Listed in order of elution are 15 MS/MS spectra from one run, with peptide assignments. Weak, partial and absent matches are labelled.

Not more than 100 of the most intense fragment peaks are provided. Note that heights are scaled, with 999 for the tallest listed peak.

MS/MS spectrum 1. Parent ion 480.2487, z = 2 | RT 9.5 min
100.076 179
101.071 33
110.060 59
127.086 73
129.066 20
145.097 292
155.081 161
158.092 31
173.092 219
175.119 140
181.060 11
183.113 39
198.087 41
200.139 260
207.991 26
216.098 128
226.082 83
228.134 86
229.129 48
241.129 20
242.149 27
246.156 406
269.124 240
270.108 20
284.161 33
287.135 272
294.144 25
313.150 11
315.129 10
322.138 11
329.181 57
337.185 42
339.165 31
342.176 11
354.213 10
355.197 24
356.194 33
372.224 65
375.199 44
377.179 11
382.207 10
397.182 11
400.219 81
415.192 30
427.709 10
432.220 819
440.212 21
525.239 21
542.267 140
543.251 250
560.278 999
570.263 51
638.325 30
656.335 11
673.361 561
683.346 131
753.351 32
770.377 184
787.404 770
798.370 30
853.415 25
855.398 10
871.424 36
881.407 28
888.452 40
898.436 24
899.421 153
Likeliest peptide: ATNLQGEAR
How sure: confident
Formula: C38H66N14O15; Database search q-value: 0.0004; Species: Homo sapiens; Order not shown by the fragments: none
Annotated peaks: imm. Q (101.07), a2 (145.10), b2-H2O (155.08), y1-NH3 (158.09), b2 (173.09), y1 (175.12), int. TN-H2O (198.09), int. NL-CO (200.14), int. TN (216.10), int. NL (228.13), y2-NH3 (229.13), int. LQ (242.15), y2 (246.16), b3-H2O (269.12), b3-NH3 (270.11), b3 (287.14), int. QGE (315.13), int. TNL (329.18), y6²⁺ (337.19), int. NLQ (356.19), a4 (372.22), y3 (375.20), b4-H2O (382.21), b4 (400.22), y4-NH3 (415.19), y4 (432.22), y5-H2O (542.27), y5-NH3 (543.25), y5 (560.28), y6-NH3 (656.34), y6 (673.36), y7-NH3 (770.38), y7 (787.40), y8-NH3 (871.42), y8 (888.45)

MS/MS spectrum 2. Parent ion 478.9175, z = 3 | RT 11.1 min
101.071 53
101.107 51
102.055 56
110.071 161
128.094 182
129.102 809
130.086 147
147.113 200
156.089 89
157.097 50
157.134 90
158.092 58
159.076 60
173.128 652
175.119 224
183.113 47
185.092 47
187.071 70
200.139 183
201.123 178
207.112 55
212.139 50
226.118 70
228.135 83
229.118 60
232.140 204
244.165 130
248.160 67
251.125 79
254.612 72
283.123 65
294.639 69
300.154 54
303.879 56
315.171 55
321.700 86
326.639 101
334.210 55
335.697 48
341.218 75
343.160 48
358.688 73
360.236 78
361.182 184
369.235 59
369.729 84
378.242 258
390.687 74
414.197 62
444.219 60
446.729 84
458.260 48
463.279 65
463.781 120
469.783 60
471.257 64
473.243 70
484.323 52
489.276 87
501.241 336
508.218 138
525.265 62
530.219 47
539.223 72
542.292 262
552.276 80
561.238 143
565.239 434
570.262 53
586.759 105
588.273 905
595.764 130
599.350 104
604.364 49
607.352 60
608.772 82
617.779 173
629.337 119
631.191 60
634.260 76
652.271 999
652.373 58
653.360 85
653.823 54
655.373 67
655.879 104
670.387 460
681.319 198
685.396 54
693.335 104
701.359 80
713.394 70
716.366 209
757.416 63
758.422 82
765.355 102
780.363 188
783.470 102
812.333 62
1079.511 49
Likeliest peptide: KNIDALSGM[Oxidation]EGRK
How sure: probable
Formula: C58H103N19O21S; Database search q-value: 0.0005; Species: Homo sapiens; Order not shown by the fragments: N2-I3, G8-M9, G11-R12
Annotated peaks: a1 (101.11), imm. E (102.06), y1-H2O (129.10), y1-NH3 (130.09), y1 (147.11), b2-NH3 (226.12), y7-CH4SO²⁺ (358.69), y3 (360.24), y7²⁺ (390.69), b4 (471.26), prec-NH3³⁺ (473.24), y4 (489.28), b5-NH3 (525.27), b5 (542.29), y6-CH4SO (629.34), y12²⁺ (653.82), b6 (655.37), y6 (693.34), y7-CH4SO (716.37), y7 (780.36), y10 (1079.51)

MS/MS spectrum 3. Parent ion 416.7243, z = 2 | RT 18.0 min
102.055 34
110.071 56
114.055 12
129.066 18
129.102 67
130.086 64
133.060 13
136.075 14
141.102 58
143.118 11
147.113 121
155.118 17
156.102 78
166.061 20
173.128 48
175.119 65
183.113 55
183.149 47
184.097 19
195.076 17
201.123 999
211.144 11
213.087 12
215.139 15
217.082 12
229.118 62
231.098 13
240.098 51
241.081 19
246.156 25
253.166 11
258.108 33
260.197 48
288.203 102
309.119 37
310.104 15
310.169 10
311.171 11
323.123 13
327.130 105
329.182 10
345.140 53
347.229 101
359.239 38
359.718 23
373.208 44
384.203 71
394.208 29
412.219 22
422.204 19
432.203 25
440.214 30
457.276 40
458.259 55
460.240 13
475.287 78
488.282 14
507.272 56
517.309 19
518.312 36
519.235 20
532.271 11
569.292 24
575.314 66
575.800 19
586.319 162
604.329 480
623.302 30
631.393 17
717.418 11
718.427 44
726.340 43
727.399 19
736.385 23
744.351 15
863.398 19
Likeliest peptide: DIEQSIK
How sure: probable
Formula: C35H61N9O14; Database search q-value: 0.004; Species: Homo sapiens; Order not shown by the fragments: none
Annotated peaks: imm. E (102.06), y1-H2O (129.10), y1-NH3 (130.09), y1 (147.11), a2 (201.12), b2 (229.12), int. EQ-H2O (240.10), int. EQ (258.11), y2 (260.20), int. QSI-H2O (311.17), int. EQS-H2O (327.13), int. QSI (329.18), int. EQS (345.14), y3 (347.23), y4-H2O (457.28), y4-NH3 (458.26), y4 (475.29), y5-H2O (586.32), y5 (604.33), y6 (717.42)

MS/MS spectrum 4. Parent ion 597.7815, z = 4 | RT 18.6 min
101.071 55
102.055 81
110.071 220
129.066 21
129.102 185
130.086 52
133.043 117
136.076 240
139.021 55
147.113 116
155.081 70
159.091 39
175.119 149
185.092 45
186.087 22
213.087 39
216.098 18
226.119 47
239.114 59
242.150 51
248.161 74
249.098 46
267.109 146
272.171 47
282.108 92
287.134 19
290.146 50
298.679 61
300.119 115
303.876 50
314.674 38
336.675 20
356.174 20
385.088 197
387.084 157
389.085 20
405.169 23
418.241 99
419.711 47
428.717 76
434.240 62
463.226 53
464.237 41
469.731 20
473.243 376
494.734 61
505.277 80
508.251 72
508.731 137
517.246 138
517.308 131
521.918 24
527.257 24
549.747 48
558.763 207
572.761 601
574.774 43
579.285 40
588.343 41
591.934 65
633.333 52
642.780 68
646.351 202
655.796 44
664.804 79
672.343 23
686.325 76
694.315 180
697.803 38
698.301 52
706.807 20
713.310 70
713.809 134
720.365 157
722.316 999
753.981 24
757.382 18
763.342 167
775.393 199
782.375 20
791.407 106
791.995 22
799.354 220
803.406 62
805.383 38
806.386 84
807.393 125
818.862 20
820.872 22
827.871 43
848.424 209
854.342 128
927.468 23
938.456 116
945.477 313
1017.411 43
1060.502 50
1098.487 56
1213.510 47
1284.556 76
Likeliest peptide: RRETEPSC[Carbamidomethyl]QPSDPGASQAWTK
How sure: confident
Formula: C98H154N32O36S; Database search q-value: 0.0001; Species: Homo sapiens; Order not shown by the fragments: R1-E5, P6-S7, P10-S11
Annotated peaks: imm. Q (101.07), imm. E (102.06), int. GA (129.07), y1-H2O (129.10), y1-NH3 (130.09), imm. C(cam) (133.04), y1 (147.11), int. PG (155.08), imm. W (159.09), int. PS (185.09), int. DP (213.09), int. SQ (216.10), int. QP (226.12), y2 (248.16), int. PSD-H2O (282.11), int. ASQ (287.13), int. PSD (300.12), b5²⁺ (336.68), b7-H2O²⁺ (419.71), b7²⁺ (428.72), y3 (434.24), y9-H2O²⁺ (464.24), y9²⁺ (473.24), y4 (505.28), b8²⁺ (508.73), b9²⁺ (572.76), y5 (633.33), b11-H2O²⁺ (655.80), b11²⁺ (664.80), b5 (672.34), b12-H2O²⁺ (713.31), b12-NH3²⁺ (713.81), y6 (720.37), b12²⁺ (722.32), y7 (791.41), b14²⁺ (799.35), y8 (848.42), y9-H2O (927.47), y9 (945.48), y10 (1060.50)

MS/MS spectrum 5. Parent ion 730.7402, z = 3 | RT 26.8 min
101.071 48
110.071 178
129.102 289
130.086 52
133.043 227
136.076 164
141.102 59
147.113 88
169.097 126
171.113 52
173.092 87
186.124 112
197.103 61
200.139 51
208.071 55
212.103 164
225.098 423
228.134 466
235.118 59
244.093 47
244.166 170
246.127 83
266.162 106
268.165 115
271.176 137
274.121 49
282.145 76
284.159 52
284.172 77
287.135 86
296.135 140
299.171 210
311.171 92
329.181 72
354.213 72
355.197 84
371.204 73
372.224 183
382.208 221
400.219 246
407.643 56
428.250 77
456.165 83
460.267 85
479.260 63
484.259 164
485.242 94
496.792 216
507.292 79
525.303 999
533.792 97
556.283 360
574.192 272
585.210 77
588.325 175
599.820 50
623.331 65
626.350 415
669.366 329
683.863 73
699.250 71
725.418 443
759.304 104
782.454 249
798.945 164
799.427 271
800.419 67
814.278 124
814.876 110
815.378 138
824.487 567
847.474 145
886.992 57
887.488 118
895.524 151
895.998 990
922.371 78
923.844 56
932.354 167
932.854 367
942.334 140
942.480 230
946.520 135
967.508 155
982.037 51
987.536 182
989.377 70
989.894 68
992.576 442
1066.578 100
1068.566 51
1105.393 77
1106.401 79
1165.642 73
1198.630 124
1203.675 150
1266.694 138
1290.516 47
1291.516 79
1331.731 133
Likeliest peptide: GGLATPPHKGAPNPAVVTPPSPK
How sure: confident
Formula: C99H160N28O28; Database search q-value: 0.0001; Species: Homo sapiens; Order not shown by the fragments: G1-L3, H8-K9, G10-A11, P12-N13, P20-S21
Annotated peaks: imm. H (110.07), y1-H2O (129.10), y1-NH3 (130.09), int. AP-CO (141.10), y1 (147.11), int. AP (169.10), int. GL (171.11), int. AT (173.09), int. KG (186.12), a3 (200.14), int. PN (212.10), b3 (228.13), int. PH (235.12), y2 (244.17), int. HK (266.16), int. PAV (268.17), a4 (271.18), int. PPS (282.15), b4 (299.17), int. KGAP (354.21), a5 (372.22), b5-H2O (382.21), b5 (400.22), y4 (428.25), int. PPHK (460.27), b6-H2O (479.26), y10²⁺ (496.79), y5-H2O (507.29), y5 (525.30), b12-H2O²⁺ (533.79), int. PPHKGA (588.33), b13²⁺ (599.82), y6 (626.35), b15²⁺ (683.86), y7 (725.42), y16²⁺ (798.95), y8 (824.49), y17²⁺ (847.47), y18-H2O²⁺ (886.99), y18-NH3²⁺ (887.49), y9 (895.52), y18²⁺ (896.00), y19²⁺ (946.52), y20²⁺ (982.04), b11 (987.54), y10 (992.58), b12-H2O (1066.58), b13 (1198.63), y12 (1203.68), y14 (1331.73)

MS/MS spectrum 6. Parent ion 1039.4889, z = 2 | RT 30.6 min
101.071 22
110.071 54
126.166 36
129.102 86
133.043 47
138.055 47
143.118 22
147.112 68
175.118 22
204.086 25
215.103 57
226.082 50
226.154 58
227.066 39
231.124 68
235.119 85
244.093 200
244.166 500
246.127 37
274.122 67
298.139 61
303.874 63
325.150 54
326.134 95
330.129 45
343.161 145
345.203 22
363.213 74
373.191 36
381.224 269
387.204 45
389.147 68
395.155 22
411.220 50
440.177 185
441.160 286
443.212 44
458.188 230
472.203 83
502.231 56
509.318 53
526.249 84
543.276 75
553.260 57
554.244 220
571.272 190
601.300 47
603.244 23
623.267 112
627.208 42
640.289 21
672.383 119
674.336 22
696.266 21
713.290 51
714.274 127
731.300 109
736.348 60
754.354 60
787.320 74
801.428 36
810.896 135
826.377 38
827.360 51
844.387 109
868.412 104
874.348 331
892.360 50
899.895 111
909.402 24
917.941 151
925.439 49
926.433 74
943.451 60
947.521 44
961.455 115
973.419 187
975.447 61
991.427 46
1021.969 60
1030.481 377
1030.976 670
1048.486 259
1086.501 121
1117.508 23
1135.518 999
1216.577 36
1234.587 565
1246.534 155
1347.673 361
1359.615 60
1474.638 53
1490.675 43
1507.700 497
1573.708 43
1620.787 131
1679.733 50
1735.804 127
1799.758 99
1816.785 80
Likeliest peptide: QDVDLC[Carbamidomethyl]LVSSC[Carbamidomethyl]EYKHPK
How sure: confident
Formula: C88H140N24O30S2; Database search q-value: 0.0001; Species: Homo sapiens; Order not shown by the fragments: Q1-D2
Annotated peaks: a1 (101.07), imm. H (110.07), y1-H2O (129.10), imm. C(cam) (133.04), y1 (147.11), int. DV (215.10), b2-H2O (226.08), y2-H2O (226.15), b2-NH3 (227.07), int. HP (235.12), b2 (244.09), y2 (244.17), int. LC[Carbamidomethyl]-CO (246.13), int. LC[Carbamidomethyl] (274.12), b3-H2O (325.15), b3-NH3 (326.13), int. DVD (330.13), b3 (343.16), y3-H2O (363.21), int. C[Carbamidomethyl]LV (373.19), y3 (381.22), int. LC[Carbamidomethyl]L (387.20), int. DLC[Carbamidomethyl] (389.15), b4-H2O (440.18), b4-NH3 (441.16), int. DVDL (443.21), b4 (458.19), int. DLC[Carbamidomethyl]L (502.23), y4 (509.32), a5 (543.28), b5-H2O (553.26), b5-NH3 (554.24), b5 (571.27), y5 (672.38), y11²⁺ (674.34), b6-H2O (713.29), b6-NH3 (714.27), b6 (731.30), y12²⁺ (754.35), y6 (801.43), y13²⁺ (810.90), b7-H2O (826.38), b7-NH3 (827.36), b7 (844.39), y14²⁺ (868.41), b15-NH3²⁺ (909.40), y15²⁺ (917.94), b8-H2O (925.44), b8-NH3 (926.43), b8 (943.45), y7 (961.46), b9 (1030.48), prec-NH3²⁺ (1030.98), y8 (1048.49), b10 (1117.51), y9 (1135.52), y10-H2O (1216.58), y10 (1234.59), y11 (1347.67), y12-NH3 (1490.68), y12 (1507.70), y13 (1620.79), b14-H2O (1679.73), y14 (1735.80), b15-H2O (1816.79)

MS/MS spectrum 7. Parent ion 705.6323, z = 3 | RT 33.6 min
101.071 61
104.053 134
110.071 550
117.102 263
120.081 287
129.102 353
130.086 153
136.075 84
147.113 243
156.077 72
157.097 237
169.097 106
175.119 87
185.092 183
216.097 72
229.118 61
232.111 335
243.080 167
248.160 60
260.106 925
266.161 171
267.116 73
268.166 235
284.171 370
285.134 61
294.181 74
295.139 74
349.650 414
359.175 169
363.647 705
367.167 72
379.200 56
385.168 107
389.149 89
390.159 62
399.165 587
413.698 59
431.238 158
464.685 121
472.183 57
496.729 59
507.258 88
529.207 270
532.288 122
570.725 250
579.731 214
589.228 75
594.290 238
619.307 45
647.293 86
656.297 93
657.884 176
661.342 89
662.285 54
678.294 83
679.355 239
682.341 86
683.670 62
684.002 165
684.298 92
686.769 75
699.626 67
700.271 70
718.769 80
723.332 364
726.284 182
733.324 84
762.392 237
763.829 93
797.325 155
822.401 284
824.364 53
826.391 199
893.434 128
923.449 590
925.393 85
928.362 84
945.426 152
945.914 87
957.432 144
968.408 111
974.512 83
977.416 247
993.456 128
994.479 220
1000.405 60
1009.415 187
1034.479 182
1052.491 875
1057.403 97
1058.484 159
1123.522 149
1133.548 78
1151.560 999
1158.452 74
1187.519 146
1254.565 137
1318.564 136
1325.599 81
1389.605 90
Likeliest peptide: PSQM[Oxidation]EHAMETMM[Oxidation]FTFHK
How sure: confident
Formula: C90H135N23O28S4; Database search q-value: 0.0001; Species: Homo sapiens; Order not shown by the fragments: Q3-E5
Annotated peaks: imm. Q (101.07), imm. M (104.05), imm. H (110.07), imm. F (120.08), y1-H2O (129.10), y1-NH3 (130.09), y1 (147.11), a2 (157.10), b2 (185.09), y2-H2O (266.16), y2 (284.17), b3-H2O (295.14), b6²⁺ (363.65), b7-H2O²⁺ (390.16), b7²⁺ (399.17), y6²⁺ (413.70), y3 (431.24), b8²⁺ (464.69), b9²⁺ (529.21), y4 (532.29), b10-H2O²⁺ (570.73), b10²⁺ (579.73), b5 (589.23), y5-H2O (661.34), b6-CH4SO (662.29), y5 (679.36), prec-CH4SO³⁺ (684.30), prec-H2O³⁺ (699.63), b12²⁺ (718.77), b6 (726.28), b7-CH4SO (733.32), y6-CH4SO (762.39), y12²⁺ (763.83), b7 (797.33), y6 (826.39), y7-CH4SO (893.43), b8 (928.36), y7 (957.43), y16-CH4SO²⁺ (977.42), y8-CH4SO (994.48), y16-H2O²⁺ (1000.41), y16²⁺ (1009.42), b9 (1057.40), y8 (1058.48), y9-CH4SO (1123.52), b10 (1158.45), y9 (1187.52), y10-CH4SO (1254.57), y10 (1318.56), y11-CH4SO (1325.60), y11 (1389.61)

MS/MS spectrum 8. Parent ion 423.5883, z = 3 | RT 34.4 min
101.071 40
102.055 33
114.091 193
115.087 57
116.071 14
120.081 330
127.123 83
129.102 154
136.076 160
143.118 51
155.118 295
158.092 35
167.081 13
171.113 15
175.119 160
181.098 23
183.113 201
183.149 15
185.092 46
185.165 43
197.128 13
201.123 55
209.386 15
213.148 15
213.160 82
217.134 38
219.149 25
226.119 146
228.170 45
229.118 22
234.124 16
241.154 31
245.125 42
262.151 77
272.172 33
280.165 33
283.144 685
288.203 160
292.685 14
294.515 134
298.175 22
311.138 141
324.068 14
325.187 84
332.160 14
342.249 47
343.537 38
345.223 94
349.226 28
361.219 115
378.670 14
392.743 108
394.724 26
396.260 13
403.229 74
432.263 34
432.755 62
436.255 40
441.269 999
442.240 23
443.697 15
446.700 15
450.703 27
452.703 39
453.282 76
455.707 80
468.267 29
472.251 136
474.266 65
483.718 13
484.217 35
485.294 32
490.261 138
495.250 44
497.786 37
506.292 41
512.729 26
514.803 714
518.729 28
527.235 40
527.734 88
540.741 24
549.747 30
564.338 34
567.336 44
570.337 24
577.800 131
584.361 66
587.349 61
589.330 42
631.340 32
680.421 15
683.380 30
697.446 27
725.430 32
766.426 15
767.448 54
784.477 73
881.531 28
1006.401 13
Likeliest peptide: unidentified

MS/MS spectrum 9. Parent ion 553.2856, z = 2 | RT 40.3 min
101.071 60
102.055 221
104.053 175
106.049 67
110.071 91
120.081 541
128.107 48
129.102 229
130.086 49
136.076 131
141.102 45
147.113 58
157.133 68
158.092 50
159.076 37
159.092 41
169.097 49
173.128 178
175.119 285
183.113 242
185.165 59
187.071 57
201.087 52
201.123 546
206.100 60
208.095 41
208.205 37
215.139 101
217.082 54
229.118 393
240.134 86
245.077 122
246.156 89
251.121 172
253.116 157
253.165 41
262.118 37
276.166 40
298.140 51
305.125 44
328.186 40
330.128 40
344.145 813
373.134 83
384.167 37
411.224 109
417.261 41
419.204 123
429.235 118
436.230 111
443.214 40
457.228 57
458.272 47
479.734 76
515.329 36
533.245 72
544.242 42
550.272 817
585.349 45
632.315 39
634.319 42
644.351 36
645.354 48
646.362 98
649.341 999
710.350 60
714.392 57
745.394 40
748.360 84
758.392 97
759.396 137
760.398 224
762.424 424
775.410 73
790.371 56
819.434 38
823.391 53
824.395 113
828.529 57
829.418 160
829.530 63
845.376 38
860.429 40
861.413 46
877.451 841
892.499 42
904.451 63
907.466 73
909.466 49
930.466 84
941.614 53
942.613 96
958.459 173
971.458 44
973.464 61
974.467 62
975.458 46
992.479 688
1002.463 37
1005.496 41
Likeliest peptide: no confident match

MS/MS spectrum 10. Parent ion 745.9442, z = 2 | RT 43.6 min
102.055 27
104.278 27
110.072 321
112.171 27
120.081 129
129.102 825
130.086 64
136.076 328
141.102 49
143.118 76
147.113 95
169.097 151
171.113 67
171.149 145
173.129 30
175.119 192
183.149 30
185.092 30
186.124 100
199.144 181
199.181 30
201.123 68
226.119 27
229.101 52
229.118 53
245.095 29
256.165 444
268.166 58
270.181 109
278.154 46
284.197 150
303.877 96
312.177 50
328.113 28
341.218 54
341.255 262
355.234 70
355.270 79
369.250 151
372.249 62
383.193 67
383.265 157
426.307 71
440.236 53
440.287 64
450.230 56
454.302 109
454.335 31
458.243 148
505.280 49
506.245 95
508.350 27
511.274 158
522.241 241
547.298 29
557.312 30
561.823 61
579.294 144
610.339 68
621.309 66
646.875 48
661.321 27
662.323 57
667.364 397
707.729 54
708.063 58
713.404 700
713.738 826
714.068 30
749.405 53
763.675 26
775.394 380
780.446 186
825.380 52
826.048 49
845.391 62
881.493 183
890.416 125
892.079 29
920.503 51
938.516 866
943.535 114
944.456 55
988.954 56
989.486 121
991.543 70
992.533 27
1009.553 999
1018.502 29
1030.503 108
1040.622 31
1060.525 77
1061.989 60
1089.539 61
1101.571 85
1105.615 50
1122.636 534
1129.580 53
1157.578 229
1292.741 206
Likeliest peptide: VVGLLAGTLGVAQHR
How sure: confident
Formula: C66H115N21O18; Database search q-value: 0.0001; Species: Homo sapiens; Order not shown by the fragments: none
Annotated peaks: imm. H (110.07), a2 (171.15), y1 (175.12), b2 (199.14), b3 (256.17), int. VGL (270.18), int. GLL (284.20), y2 (312.18), int. LGVA (341.22), a4 (341.26), int. GLLA (355.23), b4 (369.25), int. VGLL (383.27), y3 (440.24), y10²⁺ (505.28), y4 (511.27), y11²⁺ (561.82), y5 (610.34), y13²⁺ (646.88), y6 (667.36), y7 (780.45), y8 (881.49), y9-H2O (920.50), y9 (938.52), y10-H2O (991.54), y10-NH3 (992.53), y10 (1009.55), y11-NH3 (1105.62), y11 (1122.64), y13 (1292.74)

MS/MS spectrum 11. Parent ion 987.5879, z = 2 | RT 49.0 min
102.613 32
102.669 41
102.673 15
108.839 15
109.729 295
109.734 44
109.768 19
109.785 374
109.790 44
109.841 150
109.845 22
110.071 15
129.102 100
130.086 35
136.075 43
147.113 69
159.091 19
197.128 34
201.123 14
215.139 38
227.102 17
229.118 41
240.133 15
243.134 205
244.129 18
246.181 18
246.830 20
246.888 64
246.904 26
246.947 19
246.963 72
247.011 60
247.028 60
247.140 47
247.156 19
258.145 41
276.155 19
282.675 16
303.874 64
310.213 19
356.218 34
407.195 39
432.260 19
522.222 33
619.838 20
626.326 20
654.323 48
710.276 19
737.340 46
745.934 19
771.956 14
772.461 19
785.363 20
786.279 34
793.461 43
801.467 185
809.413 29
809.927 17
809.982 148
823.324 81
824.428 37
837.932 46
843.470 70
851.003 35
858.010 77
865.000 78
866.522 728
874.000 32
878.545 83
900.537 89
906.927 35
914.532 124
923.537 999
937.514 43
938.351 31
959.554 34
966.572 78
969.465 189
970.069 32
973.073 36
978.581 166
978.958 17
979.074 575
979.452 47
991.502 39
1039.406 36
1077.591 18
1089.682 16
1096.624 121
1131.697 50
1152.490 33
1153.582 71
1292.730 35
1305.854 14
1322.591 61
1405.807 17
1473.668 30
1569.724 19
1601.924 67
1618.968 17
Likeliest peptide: IEIPVIGRPRPNISWVK
How sure: probable
Formula: C92H152N26O22; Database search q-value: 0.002; Species: Homo sapiens; Order not shown by the fragments: I1-E2, P4-R8, P9-R10, P11-S14
Annotated peaks: y1-H2O (129.10), y1-NH3 (130.09), y1 (147.11), imm. W (159.09), a2 (215.14), b2 (243.13), y2 (246.18), int. IPV (310.21), b3 (356.22), y3 (432.26), b14²⁺ (771.96), b14²⁺ isotope (772.46), y14-NH3²⁺ (801.47), y14²⁺ (809.98), y7 (843.47), y15-NH3²⁺ (858.01), b15²⁺ (865.00), y15²⁺ (866.52), b8 (878.55), b16²⁺ (914.53), prec-H2O²⁺ (978.58), prec-NH3²⁺ (979.07), y9 (1096.62), b10 (1131.70), y11-NH3 (1292.73), y12-NH3 (1405.81), y14-NH3 (1601.92)

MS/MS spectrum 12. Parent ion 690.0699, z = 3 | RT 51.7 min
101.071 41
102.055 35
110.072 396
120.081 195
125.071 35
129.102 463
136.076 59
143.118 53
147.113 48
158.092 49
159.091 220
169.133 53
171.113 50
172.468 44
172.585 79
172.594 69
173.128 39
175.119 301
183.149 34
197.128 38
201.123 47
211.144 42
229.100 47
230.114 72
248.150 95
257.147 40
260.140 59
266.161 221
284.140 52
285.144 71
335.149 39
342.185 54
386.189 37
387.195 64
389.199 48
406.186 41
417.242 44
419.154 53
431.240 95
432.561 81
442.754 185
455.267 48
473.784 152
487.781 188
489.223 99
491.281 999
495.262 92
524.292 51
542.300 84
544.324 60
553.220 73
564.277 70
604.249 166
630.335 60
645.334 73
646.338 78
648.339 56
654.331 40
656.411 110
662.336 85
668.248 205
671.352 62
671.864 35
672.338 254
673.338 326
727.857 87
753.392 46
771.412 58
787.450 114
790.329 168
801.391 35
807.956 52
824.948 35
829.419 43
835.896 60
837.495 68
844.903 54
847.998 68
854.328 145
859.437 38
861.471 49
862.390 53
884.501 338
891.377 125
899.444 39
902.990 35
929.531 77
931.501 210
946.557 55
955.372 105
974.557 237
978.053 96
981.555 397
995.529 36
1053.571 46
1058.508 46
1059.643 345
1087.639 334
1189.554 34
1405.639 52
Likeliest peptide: IPYPRPIHLPPMGLTPLR
How sure: confident
Formula: C98H158N26O21S; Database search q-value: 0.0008; Species: Homo sapiens; Order not shown by the fragments: P4-I7, G13-L17
Annotated peaks: imm. H (110.07), imm. Y (136.08), y1-NH3 (158.09), y1 (175.12), a2 (183.15), b2 (211.14), y8²⁺ (442.75), b8²⁺ (487.78), y9²⁺ (491.28), b9²⁺ (544.32), y6 (656.41), y7 (787.45), b7 (837.50), y15²⁺ (848.00), y8 (884.50), y16²⁺ (929.53), a8 (946.56), b8 (974.56), y17²⁺ (978.05), y9 (981.56), a9 (1059.64), b9 (1087.64)

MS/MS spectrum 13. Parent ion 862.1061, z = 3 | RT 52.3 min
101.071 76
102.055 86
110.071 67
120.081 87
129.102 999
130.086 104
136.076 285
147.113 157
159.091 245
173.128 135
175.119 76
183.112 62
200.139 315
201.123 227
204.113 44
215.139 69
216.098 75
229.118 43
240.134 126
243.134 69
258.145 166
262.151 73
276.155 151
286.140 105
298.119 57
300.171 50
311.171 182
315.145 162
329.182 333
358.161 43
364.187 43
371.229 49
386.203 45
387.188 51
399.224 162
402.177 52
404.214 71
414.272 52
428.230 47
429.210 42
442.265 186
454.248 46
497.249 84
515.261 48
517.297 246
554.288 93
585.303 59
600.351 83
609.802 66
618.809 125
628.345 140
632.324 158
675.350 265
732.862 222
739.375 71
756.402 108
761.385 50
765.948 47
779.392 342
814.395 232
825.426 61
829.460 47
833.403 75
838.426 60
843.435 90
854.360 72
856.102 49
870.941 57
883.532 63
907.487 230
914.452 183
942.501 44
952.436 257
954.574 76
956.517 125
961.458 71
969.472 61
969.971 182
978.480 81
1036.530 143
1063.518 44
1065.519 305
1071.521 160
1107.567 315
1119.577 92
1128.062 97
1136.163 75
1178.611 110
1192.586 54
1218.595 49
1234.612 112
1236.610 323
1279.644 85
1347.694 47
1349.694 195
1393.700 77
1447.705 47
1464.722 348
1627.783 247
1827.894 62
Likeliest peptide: unidentified

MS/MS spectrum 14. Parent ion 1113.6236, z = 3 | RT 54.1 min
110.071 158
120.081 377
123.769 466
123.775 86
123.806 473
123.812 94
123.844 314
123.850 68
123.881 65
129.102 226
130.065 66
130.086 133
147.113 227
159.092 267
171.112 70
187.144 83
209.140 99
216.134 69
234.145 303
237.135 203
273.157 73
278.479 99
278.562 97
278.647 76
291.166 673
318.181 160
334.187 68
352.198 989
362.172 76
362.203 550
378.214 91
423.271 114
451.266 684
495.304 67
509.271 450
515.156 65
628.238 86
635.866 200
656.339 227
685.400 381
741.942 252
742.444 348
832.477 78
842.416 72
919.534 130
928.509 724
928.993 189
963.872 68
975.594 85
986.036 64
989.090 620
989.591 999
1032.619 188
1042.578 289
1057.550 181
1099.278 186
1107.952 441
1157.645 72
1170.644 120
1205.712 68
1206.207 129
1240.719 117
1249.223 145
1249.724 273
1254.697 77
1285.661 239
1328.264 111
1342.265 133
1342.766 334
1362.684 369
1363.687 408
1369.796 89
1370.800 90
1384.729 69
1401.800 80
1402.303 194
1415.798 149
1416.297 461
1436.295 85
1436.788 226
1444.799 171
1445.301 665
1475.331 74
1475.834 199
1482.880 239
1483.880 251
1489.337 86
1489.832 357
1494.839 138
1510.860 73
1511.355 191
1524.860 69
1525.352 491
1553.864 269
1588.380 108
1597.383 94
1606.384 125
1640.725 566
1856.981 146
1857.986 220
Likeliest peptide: TIHVPAGRPVELVIPIAGRPPPAASWFFAGSK
How sure: confident
Formula: C158H244N42O38; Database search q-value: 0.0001; Species: Homo sapiens; Order not shown by the fragments: T1-H3, P5-R8, P9-E11, P15-R19, P20-A24
Annotated peaks: imm. H (110.07), imm. F (120.08), y1-H2O (129.10), y1-NH3 (130.09), y1 (147.11), imm. W (159.09), a2 (187.14), int. HV-CO (209.14), y2-H2O (216.13), y2 (234.15), int. HV (237.14), y3-H2O (273.16), y3 (291.17), b3-H2O (334.19), b3 (352.20), y4 (362.20), a4 (423.27), b4 (451.27), int. PIAGR (495.30), y5 (509.27), b12²⁺ (635.87), y6 (656.34), b13²⁺ (685.40), b14²⁺ (741.94), b14²⁺ isotope (742.44), b8 (832.48), y7 (842.42), y18²⁺ (928.99), b19²⁺ (989.09), b19²⁺ isotope (989.59), prec-NH3³⁺ (1107.95), b11 (1157.65), b24²⁺ (1205.71), b24²⁺ isotope (1206.21), b25-NH3²⁺ (1240.72), b25²⁺ (1249.22), b25²⁺ isotope (1249.72), b26²⁺ (1342.27), b26²⁺ isotope (1342.77), y13 (1362.68), y13 isotope (1363.69), b13 (1369.80), b13 isotope (1370.80), b27²⁺ (1415.80), b27²⁺ isotope (1416.30), y28-NH3²⁺ (1436.30), y28-NH3²⁺ isotope (1436.79), y28²⁺ (1444.80), b14 (1482.88), b14 isotope (1483.88), b28²⁺ (1489.34), b29²⁺ (1524.86), y30-H2O²⁺ (1553.86), y18 (1856.98), y18 isotope (1857.99)

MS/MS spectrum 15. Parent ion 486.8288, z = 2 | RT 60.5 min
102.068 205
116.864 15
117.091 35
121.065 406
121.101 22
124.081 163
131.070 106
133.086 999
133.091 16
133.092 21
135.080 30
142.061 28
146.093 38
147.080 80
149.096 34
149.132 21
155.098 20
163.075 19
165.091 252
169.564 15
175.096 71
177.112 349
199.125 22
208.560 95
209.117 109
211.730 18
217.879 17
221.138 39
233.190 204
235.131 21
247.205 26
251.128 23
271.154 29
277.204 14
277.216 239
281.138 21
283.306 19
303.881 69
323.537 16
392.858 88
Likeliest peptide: unassigned

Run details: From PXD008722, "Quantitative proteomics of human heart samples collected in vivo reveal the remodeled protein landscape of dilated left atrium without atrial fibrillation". Derived from Homo sapiens. Sample details: material: right atrium biopsy; clinical group: mitral valve regurgitation; fraction: 7. Protein digestion was performed with trypsin. The fragmentation method was HCD, and the measurements were made on Q Exactive.